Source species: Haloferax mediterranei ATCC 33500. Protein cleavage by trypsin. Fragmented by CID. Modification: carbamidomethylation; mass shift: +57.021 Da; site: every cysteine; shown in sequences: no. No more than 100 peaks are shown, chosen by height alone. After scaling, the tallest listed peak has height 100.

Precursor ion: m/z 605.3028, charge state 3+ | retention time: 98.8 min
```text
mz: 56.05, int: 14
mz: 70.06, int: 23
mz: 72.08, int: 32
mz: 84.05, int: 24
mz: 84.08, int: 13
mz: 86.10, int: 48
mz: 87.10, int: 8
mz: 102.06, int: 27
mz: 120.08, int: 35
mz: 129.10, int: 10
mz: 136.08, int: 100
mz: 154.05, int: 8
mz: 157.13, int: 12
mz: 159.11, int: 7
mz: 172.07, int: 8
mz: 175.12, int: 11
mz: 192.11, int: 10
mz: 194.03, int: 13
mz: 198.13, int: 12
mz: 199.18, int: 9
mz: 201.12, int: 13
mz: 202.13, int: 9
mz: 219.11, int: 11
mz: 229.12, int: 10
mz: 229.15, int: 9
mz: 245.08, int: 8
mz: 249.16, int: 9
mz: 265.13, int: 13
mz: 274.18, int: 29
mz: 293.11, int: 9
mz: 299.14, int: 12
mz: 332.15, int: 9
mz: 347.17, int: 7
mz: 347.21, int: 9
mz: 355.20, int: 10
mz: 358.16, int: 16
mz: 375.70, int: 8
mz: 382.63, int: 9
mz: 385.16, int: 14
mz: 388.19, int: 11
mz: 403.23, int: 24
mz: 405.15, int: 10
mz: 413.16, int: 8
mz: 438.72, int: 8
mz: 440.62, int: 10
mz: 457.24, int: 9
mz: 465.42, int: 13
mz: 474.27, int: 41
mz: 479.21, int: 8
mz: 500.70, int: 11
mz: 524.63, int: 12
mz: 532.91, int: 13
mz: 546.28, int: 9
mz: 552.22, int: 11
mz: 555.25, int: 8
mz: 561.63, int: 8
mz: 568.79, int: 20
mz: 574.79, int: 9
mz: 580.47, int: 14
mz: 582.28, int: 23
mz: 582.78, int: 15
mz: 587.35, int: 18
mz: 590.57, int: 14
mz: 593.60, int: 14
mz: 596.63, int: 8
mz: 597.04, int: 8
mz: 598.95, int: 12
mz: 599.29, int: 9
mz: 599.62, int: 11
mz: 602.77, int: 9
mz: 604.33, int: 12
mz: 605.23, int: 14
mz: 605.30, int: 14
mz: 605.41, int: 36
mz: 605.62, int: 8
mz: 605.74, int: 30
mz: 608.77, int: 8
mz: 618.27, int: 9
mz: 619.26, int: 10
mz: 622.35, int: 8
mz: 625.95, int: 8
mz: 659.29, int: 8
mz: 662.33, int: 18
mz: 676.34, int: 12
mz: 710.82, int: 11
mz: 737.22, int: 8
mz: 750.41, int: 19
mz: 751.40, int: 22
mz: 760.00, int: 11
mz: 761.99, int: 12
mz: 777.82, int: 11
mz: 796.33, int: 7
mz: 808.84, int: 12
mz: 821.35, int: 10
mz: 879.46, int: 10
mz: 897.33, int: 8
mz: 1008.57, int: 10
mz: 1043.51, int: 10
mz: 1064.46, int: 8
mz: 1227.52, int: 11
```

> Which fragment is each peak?
72.08 immonium V, 84.05 immonium E-H2O, 86.10 immonium L/I, 87.10 immonium L/I isotope, 102.06 immonium E, 136.08 immonium Y, 175.12 y1+, 201.12 a2+, 229.12 b2+, 274.18 y2+, 375.70 y6++, 403.23 y3+, 457.24 y4-NH3+, 474.27 y4+, 587.35 y5+, 599.29 precursor-H2O+++, 599.62 precursor-NH3+++, 605.30 precursor+++, 659.29 b6+, 750.41 y6+, 879.46 y7+, 1064.46 b9+, 1227.52 b10+

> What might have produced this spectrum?
VESVDELYEYIAEVR (99%)

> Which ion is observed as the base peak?
The signal at m/z 136.08 is annotated immonium Y: the immonium ion of tyrosine.